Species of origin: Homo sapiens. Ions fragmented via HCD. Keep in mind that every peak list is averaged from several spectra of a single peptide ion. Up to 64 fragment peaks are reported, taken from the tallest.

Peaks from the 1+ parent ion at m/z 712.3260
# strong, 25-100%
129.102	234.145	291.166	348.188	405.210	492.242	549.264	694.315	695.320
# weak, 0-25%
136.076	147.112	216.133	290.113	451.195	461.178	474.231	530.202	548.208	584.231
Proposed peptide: YGSGGGSK (0.99)
Elemental formula: C29H45N9O12 | Explained intensity: 83% | Bond coverage: 7 of 7 | Source protein: Keratin, type II cytoskeletal 2 epidermal (KRT2, P35908) | Residues: 573-580 | Order taken from the database: none
Ions assigned: 129.102 y1-H2O; 136.076 immonium Y; 147.112 y1; 216.133 y2-H2O; 234.145 y2; 291.166 y3; 348.188 y4; 405.210 y5; 461.178 b6-H2O; 474.231 y6-H2O; 492.242 y6; 548.208 b7-H2O; 549.264 y7; 694.315 p-H2O